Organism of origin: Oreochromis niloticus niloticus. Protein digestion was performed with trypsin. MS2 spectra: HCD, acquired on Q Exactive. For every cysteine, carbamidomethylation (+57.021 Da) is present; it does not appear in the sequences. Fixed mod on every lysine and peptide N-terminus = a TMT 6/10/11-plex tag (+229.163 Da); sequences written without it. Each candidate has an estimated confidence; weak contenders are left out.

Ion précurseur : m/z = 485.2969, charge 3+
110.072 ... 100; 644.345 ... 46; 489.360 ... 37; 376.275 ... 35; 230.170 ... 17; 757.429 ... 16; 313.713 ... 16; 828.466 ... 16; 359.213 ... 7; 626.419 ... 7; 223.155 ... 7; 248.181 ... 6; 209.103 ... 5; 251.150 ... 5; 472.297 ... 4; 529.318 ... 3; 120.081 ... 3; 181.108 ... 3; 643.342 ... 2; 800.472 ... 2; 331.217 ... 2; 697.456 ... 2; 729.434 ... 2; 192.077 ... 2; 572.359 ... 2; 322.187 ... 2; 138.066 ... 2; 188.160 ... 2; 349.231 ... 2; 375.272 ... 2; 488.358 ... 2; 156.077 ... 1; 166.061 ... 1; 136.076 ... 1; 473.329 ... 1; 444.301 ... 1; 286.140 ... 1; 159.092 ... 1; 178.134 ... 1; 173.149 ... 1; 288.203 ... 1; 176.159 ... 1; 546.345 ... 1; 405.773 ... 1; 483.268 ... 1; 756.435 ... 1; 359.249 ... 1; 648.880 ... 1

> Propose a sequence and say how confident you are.
EIGDLAHLK
Confidence: firm, 99%

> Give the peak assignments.
| m/z | ion |
|---|---|
| 110.072 | imm H |
| 181.108 | int(AH-CO) |
| 209.103 | int(AH) |
| 223.155 | int(HL-CO) |
| 230.170 | tag ion |
| 251.150 | int(HL) |
| 286.140 | int(IGD) |
| 313.713 | y(3)^2 |
| 322.187 | int(LAH) |
| 331.217 | a(1) |
| 349.231 | y(4)^2 |
| 359.213 | b(1) |
| 359.249 | y(1)-NH3 |
| 376.275 | y(1) |
| 405.773 | y(5)^2 |
| 444.301 | a(2) |
| 472.297 | b(2) |
| 483.268 | b(7)^2 |
| 489.360 | y(2) |
| 529.318 | b(3) |
| 626.419 | y(3) |
| 644.345 | b(4) |
| 697.456 | y(4) |
| 729.434 | a(5) |
| 757.429 | b(5) |
| 800.472 | a(6) |
| 828.466 | b(6) |

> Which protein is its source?
Ras suppressor protein 1 (RSU1, I3KD10), residues 181 to 189.

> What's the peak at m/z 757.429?
That's b(5) at m/z 757.429, in other words the first 5 residues (EIGDL), charge 1+.